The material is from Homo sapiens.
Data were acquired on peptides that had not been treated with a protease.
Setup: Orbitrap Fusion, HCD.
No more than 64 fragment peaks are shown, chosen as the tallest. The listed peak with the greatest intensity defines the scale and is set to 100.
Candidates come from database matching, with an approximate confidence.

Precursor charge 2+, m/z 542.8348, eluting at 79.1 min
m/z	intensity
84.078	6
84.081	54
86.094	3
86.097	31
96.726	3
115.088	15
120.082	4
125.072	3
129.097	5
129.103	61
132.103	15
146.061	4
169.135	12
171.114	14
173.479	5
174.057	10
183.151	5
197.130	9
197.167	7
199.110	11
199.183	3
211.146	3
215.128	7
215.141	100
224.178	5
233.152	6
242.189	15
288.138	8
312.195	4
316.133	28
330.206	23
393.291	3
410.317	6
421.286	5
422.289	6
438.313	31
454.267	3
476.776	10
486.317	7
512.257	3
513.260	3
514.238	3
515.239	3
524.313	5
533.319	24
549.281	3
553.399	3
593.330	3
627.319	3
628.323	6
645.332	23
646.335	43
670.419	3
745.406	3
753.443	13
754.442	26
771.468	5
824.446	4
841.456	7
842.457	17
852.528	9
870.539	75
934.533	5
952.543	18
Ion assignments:
K-17 immonium: 84.081
L/I immonium: 86.097
y2-18: 197.130
y2: 215.141
b2-18: 224.178
b2: 242.189
b6: 670.419
b7-17: 754.442
b7: 771.468
b8-18: 852.528
b8: 870.539
Interpretation: KLLDSITVPV - highly likely
Theoretical neutral mass: 1083.6540 Da | Error: +1.0 ppm | Share of listed intensity explained: 39% | Protein's organism: Homo sapiens | Neutral mass: 1083.655 Da | Residues the ladder does not order: K1-L2, L3-I6, P9-V10